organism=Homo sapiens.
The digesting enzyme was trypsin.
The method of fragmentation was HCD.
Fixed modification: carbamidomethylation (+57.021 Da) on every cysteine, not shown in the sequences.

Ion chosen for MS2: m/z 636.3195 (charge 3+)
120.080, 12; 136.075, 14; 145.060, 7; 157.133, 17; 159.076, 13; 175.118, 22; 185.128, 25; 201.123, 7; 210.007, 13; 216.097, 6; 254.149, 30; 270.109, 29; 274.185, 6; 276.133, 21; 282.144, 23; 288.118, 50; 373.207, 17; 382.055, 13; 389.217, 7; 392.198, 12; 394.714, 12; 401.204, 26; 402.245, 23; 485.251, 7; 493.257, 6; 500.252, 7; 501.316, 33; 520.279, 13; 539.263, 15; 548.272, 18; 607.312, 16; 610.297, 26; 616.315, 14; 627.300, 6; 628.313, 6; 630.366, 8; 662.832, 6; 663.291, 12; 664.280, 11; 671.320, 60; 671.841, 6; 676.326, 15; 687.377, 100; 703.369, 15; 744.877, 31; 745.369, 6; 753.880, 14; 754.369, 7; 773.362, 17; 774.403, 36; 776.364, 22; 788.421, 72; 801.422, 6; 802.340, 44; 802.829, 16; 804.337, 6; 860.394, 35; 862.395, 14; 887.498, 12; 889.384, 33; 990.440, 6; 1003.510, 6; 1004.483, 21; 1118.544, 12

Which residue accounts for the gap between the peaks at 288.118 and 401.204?
The match is leucine or isoleucine (L/I): gap 113.086, residue mass 113.084.

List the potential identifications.
ASEIFQLDSQTGEVQVR
P(correct): 99%
Not ruled out: none close

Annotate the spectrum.
120.080 → F immonium
159.076 → b(2)
175.118 → y(1)
216.097 → internal SQ
270.109 → b(3)-H2O
274.185 → y(2)
276.133 → internal FQ
288.118 → b(3)
373.207 → a(4)
389.217 → internal IFQ
394.714 → y(7)++
401.204 → b(4)
402.245 → y(3)
493.257 → y(9)-H2O++
501.316 → y(4)
520.279 → a(5)
548.272 → b(5)
607.312 → y(11)-H2O++
616.315 → y(11)++
630.366 → y(5)
671.841 → y(12)-NH3++
676.326 → b(6)
687.377 → y(6)
744.877 → y(13)-H2O++
745.369 → y(13)-NH3++
753.880 → y(13)++
788.421 → y(7)
801.422 → y(14)-H2O++
1003.510 → y(9)
1118.544 → y(10)

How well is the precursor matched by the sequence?
The m/z calculates to 636.3217, so the error is -3.4 ppm.

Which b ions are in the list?
b2, b3, b4, b5 and b6.

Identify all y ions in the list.
y1, y2, y3, y4, y5, y6, y7, y9, y10, y11 and y13.